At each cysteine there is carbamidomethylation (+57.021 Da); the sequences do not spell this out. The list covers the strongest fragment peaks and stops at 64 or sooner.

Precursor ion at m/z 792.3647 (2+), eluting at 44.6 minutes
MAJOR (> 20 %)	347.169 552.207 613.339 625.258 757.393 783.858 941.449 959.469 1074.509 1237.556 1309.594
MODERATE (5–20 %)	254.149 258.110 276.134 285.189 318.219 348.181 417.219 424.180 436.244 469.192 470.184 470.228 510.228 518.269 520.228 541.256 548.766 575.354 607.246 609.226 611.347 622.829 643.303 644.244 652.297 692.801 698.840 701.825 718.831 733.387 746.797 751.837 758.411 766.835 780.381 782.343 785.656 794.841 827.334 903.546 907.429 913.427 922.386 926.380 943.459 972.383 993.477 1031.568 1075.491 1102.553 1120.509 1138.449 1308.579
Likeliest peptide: FQAYDW(+15.99)GSPVQNR (highly likely, 90%)
Mods: oxidation on W6
Intensity explained: 52%
Cleavages seen: 8 of 12
Neutral mass: 1582.715 Da
Order not shown by the fragments: G7-S8, P9-V10, Q11-R13
Labelled peaks: y(3) at 417.219; y(5) at 613.339; y(7) at 757.393; y(8) at 959.469; y(9) at 1074.509; y(10) at 1237.556; y(11) at 1308.579; y(12)^2 at 718.831; b(2) at 276.134; b(3) at 347.169; b(4) at 510.228; b(5) at 625.258; b(6) at 827.334; y(8)-H2O at 941.449; b(5)-H2O at 607.246; parent-NH3^2 at 783.858; AYDW(+15.99) internal at 552.207

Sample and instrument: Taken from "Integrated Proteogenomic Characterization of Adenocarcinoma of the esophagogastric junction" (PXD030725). Organism: Homo sapiens. The sample: material: esophagogastric junction tissue. The digesting enzyme was trypsin. What were the spectra measured on? autoflex.